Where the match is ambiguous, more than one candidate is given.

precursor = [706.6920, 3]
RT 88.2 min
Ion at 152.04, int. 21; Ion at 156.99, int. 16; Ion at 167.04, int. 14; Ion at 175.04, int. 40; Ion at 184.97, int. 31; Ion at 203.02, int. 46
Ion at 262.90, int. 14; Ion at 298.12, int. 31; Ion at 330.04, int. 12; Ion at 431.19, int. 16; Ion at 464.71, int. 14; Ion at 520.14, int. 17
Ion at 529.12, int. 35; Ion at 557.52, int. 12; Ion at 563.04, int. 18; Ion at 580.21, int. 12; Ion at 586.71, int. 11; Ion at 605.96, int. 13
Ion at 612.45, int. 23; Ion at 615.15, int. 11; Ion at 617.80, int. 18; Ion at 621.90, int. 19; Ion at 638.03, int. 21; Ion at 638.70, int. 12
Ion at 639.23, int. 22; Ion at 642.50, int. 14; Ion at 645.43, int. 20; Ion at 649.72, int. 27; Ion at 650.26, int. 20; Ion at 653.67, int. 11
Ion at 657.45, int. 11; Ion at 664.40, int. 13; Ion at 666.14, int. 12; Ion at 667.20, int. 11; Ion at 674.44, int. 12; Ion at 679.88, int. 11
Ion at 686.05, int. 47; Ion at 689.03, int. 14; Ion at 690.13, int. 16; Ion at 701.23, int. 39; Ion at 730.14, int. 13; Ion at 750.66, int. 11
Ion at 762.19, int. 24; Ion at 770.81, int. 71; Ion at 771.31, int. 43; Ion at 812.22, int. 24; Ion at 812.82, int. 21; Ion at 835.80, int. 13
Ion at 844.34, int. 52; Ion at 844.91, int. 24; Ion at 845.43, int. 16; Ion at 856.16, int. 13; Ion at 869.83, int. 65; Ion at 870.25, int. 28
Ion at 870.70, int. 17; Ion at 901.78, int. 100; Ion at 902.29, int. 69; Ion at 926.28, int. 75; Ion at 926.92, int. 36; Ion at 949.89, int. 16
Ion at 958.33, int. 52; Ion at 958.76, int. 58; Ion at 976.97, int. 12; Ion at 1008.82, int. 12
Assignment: TTLDM[+15.9949]QNQLEGLRQEVAR (50%); alternatively TTIDM[+15.9949]QNQLEGLRQEVAR (50%)
Mass alone cannot separate the I and L versions.
Neutral mass: 2117.054 Da
Explained peaks (best match): 901.78 (y15 2+); 770.81 (y13 2+); 958.76 (y16 2+); 844.34 (y14 2+); 203.02 (b2); 175.04 (y1); 529.12 (y9 2+); 298.12 (b3-H2O); 649.72 (y11 2+); 431.19 (b4)

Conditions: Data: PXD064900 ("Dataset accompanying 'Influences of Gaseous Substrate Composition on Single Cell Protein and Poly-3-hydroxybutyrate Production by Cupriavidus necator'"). organism=Cupriavidus necator H16. Digested with trypsin. The instrument used was Orbitrap Fusion Lumos. The fragment scans are low resolution (about ±0.5 m/z).